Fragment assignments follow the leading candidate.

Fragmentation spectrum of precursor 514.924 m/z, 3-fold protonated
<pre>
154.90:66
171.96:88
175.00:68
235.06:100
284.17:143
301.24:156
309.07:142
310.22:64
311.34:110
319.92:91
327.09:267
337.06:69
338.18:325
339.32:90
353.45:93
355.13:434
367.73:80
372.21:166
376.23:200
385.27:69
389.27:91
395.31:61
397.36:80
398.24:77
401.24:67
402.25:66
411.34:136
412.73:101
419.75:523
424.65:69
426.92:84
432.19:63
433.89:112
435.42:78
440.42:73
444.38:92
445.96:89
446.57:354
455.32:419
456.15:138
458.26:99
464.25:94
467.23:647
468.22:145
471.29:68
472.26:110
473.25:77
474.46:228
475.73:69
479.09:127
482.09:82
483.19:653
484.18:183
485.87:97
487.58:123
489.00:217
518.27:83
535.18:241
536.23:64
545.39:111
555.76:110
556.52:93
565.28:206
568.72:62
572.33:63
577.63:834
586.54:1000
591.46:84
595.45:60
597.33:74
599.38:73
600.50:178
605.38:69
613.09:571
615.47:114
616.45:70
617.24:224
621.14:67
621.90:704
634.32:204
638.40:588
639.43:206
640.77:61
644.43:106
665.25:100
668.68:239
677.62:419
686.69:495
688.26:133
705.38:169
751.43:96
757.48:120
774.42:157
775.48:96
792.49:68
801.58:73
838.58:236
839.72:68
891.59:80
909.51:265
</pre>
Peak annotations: 338.18 -> y2 | 353.45 -> b7 2+ | 355.13 -> b4-NH3 | 372.21 -> b4 | 419.75 -> y6 2+ | 455.32 -> y7 2+ | 467.23 -> y3 | 468.22 -> y3 M+1 | 535.18 -> b5 | 536.23 -> b5 M+1 | 586.54 -> y9 2+ | 621.90 -> y10 2+ | 634.32 -> b6 | 638.40 -> y4 | 639.43 -> y4 M+1 | 686.69 -> y11 2+ | 705.38 -> b7 | 751.43 -> y5 | 792.49 -> b8 | 909.51 -> y7
Best hit: GNEAYVASIK[Carbamyl]EYR
Confidence: strong
Formula: C67H103N19O23 | Share of listed intensity explained: 39% | Bond coverage: 10 of 12 | Residues the ladder does not order: G1-N2, Y12-R13

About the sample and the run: Species in the dataset: Triticum aestivum and [Pennisetum] glaucum subsp. monodii. Sample details: extract: total protein, SDS-PAGE pre-fractionated, in-gel tryptic digest. The digestion used trypsin. The peptide ions were fragmented by CID; the mass spectrometer was LTQ Orbitrap Elite. Low-resolution MS/MS; allow 0.5 m/z on fragment masses.